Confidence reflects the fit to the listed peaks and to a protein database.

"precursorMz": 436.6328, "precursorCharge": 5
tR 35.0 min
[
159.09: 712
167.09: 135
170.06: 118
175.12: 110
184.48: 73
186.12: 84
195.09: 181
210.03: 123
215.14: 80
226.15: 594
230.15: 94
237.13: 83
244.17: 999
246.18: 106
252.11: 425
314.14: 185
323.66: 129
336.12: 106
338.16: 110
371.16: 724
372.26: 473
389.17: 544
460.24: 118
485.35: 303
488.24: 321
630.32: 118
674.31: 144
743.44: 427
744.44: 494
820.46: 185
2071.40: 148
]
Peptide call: (cam)-GHHVWVTKDELGDYLKPK
Conf.: very low
Close rivals: GH(cam)HVWVTKDELGDYLKPK (very low)
Same sequence; the site is what is uncertain.
Fragment matches (first sequence): 159.09: immonium W, 195.09: b3²⁺, 226.15: y2-H2O, 230.15: internal TK, 237.13: internal HV, 244.17: y2, 252.11: b2, 336.12: internal GDY, 371.16: b3-H2O, 372.26: y3, 389.17: b3, 460.24: a4, 485.35: y4, 488.24: b4, 674.31: b5, 820.46: y7

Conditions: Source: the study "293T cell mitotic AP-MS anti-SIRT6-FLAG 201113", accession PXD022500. Sample organism: Homo sapiens. The sample: strain: HEK293T; material: cells; treatment: paclitaxel (mitotic arrest); time: mitosis; medium: DMEM with 10% fetal bovine serum; extract: anti-FLAG immunoprecipitation, in-gel digest. Protease: trypsin. Acquisition: HCD on Q Exactive HF.